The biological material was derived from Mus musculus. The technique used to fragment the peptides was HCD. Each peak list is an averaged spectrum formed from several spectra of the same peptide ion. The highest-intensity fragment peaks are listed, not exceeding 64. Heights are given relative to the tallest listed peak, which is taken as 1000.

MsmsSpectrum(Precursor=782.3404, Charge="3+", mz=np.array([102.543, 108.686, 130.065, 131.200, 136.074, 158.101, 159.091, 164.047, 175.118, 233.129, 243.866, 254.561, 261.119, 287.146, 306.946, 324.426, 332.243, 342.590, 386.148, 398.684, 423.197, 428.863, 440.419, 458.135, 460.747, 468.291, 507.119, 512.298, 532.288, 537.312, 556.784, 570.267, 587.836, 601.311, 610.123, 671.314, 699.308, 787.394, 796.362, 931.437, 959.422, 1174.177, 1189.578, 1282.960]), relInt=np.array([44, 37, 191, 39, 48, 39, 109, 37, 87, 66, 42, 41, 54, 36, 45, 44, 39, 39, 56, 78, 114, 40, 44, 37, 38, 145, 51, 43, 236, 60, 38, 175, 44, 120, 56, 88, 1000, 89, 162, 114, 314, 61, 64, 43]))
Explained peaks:
ion	m/z
y1	175.118
y4	532.288
b2	423.197
b3	570.267
b4	699.308
b5	796.362
b6	959.422
y4-CH4SO	468.291
y5-H2O	601.311
y6-H2O	787.394
a4	671.314
a6	931.437
PY-CO internal	233.129
PY internal	261.119
imm(Y)	136.074
imm(W)	159.091
Candidate peptides:
1) [+144.1021]-YDFEPYVSNNS[+79.9663]WSPIM[+15.9949]R | low
2) [+144.1021]-YDFEPYVSNNSWS[+79.9663]PIM[+15.9949]R | very low
3) [+144.1021]-YDFEPYVS[+79.9663]NNSWSPIM[+15.9949]R | very low
These differ only in where the modification sits.
Taxon: Mus musculus